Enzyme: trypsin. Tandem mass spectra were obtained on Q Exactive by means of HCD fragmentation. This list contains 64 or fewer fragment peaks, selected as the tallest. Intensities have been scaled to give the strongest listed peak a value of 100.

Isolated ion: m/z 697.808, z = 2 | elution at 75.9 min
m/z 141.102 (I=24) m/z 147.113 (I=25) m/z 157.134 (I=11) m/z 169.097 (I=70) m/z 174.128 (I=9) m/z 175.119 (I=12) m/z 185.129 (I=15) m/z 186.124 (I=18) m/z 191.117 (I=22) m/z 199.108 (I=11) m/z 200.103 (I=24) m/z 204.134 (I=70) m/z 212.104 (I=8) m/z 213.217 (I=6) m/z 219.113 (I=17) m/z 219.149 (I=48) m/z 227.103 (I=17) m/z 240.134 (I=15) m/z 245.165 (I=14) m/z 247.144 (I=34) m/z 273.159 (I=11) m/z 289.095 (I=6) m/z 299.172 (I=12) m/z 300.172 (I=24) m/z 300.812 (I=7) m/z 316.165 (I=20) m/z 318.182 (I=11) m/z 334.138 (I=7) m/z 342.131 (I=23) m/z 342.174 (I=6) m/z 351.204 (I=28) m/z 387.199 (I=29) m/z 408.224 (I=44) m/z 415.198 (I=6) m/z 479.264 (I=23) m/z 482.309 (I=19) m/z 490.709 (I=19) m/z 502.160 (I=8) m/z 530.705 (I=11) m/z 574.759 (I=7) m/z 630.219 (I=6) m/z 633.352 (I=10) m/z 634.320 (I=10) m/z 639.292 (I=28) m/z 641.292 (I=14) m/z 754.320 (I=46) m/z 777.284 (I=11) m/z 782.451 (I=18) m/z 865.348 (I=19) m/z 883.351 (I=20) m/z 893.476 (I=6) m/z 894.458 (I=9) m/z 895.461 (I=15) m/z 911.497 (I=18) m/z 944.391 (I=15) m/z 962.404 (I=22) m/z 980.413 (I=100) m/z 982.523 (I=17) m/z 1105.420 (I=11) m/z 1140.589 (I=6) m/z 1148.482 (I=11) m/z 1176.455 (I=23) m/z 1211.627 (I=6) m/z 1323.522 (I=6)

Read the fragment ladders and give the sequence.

From precursor m/z 697.808 and charge 2+, the neutral mass comes to 1393.601 Da.

y ions: C-terminus first, starting mass water plus a proton (19.018):
y1 147.113: +128.095 = K
y2 204.134: +57.021 = G
y3 351.204: +147.070 = F
y4 408.224: +57.020 = G
y5 479.264: +71.040 = A
y6 639.292: +160.028 = C(+57.02)
y7 754.320: +115.028 = D
y9 980.413: +226.093 = possibly E + P (order not shown)
Step from the last y ion to MH+: 414.20 = a gap that this step does not resolve

From the N-terminus, the b series, with one proton (1.007) as its origin:
b2 247.144: +246.137 = possibly F + V (order not shown)
b3 318.182: +71.038 = A
b4 415.198: +97.016 = N(-17.03)
b6 641.292: +226.094 = possibly E + P (order not shown)

Reading, N- to C-terminus: [246.137]AN[Ammonia-loss][226.094]DC[Carbamidomethyl]AGFGK (unresolved stretches are given as masses).

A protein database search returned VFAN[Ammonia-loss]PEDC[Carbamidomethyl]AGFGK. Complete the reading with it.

246.137: VF, 246.137 by calculation
226.094: PE, 226.095 by calculation
Total: 1393.597 Da calculated, 1393.601 Da from the precursor.

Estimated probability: 90%
Assignments:
m/z 980.413: y9
m/z 204.134: y2
m/z 219.149: a2
m/z 754.320: y7
m/z 408.224: y4
m/z 247.144: b2
m/z 639.292: y6
m/z 351.204: y3
m/z 147.113: y1
m/z 300.172: b3-H2O
m/z 342.131: int. PED
m/z 479.264: y5
m/z 962.404: y9-H2O
m/z 191.117: int. FA-CO
m/z 865.348: y8-H2O
m/z 490.709: y9++
m/z 186.124: y2-H2O
m/z 227.103: int. PE
m/z 219.113: int. FA
m/z 641.292: b6
m/z 318.182: b3
m/z 530.705: y10-NH3++
m/z 199.108: int. PE-CO
m/z 502.160: int. PEDC[Carbamidomethyl]
m/z 289.095: int. C[Carbamidomethyl]AG
m/z 630.219: int. PEDC[Carbamidomethyl]AG
m/z 415.198: b4